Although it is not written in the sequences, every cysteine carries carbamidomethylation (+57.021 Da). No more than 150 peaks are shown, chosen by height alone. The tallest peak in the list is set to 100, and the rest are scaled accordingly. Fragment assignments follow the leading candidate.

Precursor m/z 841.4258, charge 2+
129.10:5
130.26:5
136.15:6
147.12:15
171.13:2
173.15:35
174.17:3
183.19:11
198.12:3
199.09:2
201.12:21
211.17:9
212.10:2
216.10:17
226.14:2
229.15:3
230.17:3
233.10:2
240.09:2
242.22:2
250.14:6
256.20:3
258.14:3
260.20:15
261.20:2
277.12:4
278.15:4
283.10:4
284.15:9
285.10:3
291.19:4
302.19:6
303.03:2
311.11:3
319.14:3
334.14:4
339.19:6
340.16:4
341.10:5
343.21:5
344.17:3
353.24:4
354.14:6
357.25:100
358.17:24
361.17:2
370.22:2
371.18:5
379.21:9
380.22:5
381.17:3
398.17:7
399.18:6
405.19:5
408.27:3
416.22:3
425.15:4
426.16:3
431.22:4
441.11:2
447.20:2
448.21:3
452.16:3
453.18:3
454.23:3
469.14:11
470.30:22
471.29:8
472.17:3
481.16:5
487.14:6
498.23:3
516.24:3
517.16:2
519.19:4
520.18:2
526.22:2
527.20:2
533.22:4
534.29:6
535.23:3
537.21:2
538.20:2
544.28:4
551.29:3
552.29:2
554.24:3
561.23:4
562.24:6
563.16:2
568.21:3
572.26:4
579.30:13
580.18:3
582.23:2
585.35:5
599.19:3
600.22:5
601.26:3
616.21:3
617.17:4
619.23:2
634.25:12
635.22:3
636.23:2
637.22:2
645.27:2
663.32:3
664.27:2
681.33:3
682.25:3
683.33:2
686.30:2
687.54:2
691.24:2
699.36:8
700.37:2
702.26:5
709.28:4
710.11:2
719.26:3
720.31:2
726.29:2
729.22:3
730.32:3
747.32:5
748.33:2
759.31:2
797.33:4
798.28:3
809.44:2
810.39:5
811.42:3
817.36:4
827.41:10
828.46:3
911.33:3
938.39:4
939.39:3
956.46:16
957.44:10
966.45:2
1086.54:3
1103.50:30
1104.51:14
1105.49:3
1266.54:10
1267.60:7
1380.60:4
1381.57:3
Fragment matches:
147.12,y1 +K
260.20,y2 +L
357.25,y3 +P
470.30,y4 +I
585.35,y5 +D
699.36,y6 +N
827.41,y7 +Q
956.46,y8 +E
1103.50,y9 +F
1266.54,y10 +Y
634.25,y10++
1380.60,y11 +N
201.12,b2 +SL
302.19,b3 +T
416.22,b4 +N
579.30,b5 +Y
726.29,b6 +F
129.10,y1-H2O
339.19,y3-H2O
681.33,y6-H2O
809.44,y7-H2O
810.39,y7-NH3
1086.54,y9-NH3
183.19,b2-H2O
284.15,b3-H2O
398.17,b4-H2O
561.23,b5-H2O
562.24,b5-NH3
709.28,b6-NH3
966.45,b8-NH3
173.15,a2
551.29,a5
358.17,y3 isotope
471.29,y4 isotope
563.16,b5-NH3 isotope
580.18,b5 isotope
700.37,y6 isotope
710.11,b6-NH3 isotope
811.42,y7-NH3 isotope
828.46,y7 isotope
957.44,y8 isotope
1104.51,y9 isotope
1267.60,y10 isotope
1381.57,y11 isotope
Proposed peptides:
#1 SLTNYFEQNDIPLK | 99%
Formula: C76H116N18O25; Calculated mass: 1680.8359 Da; Mass error: +0.7 ppm; Share of listed intensity explained: 56%; Backbone bonds with an ion: 12 of 13; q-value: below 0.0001; From protein: 3-dehydroquinate synthase (Tery_2977, Q110D9); Residues: 106-119; Measured neutral mass: 1680.837 Da

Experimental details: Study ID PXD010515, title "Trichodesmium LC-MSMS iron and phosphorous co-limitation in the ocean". The sample derives from Trichodesmium erythraeum IMS101. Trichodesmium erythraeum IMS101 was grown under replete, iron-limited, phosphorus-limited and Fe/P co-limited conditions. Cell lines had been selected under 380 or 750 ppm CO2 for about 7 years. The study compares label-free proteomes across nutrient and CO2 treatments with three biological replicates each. Conditions of this sample: strain: IMS101. The protease here was trypsin. MS instrument: Orbitrap Fusion. Expect fragment mass errors of up to 0.5 m/z.